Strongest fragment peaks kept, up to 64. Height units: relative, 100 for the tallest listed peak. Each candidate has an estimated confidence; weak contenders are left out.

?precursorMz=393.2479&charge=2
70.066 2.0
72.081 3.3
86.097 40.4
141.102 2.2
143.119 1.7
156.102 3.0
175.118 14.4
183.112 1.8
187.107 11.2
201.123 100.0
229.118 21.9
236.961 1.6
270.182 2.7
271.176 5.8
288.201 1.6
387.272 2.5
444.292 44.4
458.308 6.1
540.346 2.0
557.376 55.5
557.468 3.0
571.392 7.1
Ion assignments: {"a2": 201.123, "y5": 557.376, "y4": 444.292, "imm L/I": 86.097, "b2": 229.118, "y1": 175.118, "y2-NH3": 271.176, "imm V": 72.081, "internal LGV": 270.182, "y3": 387.272, "y5-NH3": 540.346, "y2": 288.201}
Ranked matches:
1. DILGVLR 99%
Theoretical neutral mass: 784.4807 Da | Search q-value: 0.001 | Species: Amycolatopsis mediterranei | Measured neutral mass: 784.481 Da | Order taken from the database: D1-I2

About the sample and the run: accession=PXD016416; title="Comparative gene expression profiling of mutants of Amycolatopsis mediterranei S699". The sample comes from Amycolatopsis mediterranei S699. Sample conditions: material: cells. Enzymatic digestion was performed using trypsin. Acquired on Q Exactive.